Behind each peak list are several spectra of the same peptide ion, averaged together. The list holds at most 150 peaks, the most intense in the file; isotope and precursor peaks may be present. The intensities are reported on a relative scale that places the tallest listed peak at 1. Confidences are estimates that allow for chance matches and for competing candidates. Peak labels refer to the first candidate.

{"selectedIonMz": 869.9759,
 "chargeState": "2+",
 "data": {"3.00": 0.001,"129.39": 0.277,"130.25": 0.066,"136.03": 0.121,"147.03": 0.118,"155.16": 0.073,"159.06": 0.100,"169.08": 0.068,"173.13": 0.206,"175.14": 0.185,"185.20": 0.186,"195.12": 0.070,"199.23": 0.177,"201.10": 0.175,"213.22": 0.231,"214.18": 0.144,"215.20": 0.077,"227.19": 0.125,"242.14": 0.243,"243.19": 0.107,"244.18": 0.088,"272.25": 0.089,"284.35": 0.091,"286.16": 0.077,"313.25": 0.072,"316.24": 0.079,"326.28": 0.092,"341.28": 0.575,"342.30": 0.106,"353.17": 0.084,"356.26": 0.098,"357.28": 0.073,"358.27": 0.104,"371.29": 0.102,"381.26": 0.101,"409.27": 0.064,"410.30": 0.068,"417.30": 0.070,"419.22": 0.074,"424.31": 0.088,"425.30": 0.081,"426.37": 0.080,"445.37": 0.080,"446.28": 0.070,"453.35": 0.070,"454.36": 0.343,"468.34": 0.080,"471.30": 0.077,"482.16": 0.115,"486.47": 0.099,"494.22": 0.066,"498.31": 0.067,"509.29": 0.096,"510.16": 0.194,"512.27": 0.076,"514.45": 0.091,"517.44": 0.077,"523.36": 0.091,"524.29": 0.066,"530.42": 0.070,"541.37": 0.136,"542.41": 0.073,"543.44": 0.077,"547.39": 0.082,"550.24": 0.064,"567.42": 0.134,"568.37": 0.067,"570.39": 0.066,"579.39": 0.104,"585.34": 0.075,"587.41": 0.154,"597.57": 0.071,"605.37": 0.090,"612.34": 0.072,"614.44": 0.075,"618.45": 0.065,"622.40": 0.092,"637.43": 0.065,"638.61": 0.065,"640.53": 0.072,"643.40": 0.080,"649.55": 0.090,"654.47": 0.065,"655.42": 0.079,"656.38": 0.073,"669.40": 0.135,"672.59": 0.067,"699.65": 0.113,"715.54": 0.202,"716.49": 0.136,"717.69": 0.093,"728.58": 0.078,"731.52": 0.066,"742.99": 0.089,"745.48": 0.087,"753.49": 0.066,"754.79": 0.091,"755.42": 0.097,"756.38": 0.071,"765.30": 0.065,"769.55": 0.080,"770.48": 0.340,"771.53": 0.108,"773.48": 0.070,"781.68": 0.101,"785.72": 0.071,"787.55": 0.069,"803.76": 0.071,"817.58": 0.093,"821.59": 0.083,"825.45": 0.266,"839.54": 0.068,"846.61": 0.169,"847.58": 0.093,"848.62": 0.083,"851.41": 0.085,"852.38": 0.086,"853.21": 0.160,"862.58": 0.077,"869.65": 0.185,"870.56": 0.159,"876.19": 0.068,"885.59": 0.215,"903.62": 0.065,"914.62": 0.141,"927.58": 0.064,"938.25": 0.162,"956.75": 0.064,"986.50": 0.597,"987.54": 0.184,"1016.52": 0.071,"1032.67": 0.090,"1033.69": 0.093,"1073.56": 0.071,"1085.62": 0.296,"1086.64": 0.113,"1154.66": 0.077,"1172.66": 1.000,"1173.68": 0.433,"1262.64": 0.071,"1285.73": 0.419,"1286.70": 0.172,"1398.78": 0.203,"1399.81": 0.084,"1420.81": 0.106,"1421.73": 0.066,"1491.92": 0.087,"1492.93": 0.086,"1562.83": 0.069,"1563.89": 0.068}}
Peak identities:
- 175.14: y1 +R
- 541.37: y4 +HTQ
- 612.34: y5 +A
- 669.40: y6 +G
- 770.48: y7 +T
- 885.59: y8 +D
- 986.50: y9 +T
- 1085.62: y10 +V
- 543.44: y10++
- 1172.66: y11 +S
- 1285.73: y12 +I
- 643.40: y12++
- 1398.78: y13 +L
- 213.22: b2 +VL
- 341.28: b3 +Q
- 454.36: b4 +L
- 567.42: b5 +I
- 654.47: b6 +S
- 753.49: b7 +V
- 286.16: y2-NH3
- 523.36: y4-H2O
- 1154.66: y11-H2O
- 195.12: b2-H2O
- 637.43: b6-NH3
- 185.20: a2
- 313.25: a3
- 568.37: b5 M+1
- 771.53: y7 M+1
- 987.54: y9 M+1
- 1086.64: y10 M+1
- 1173.68: y11 M+1
- 1286.70: y12 M+1
- 1399.81: y13 M+1
Assignment: VLQLISVTDTGAHTQR [secure]
Mods: none
Theoretical neutral mass: 1737.9373 Da
Intensity explained: 38%
Order taken from the database: V1-L2, H13-Q15

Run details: The specimen is from Zea mays. For these spectra the fragmentation method was HCD. MS2 resolution: low (0.5 m/z tolerance).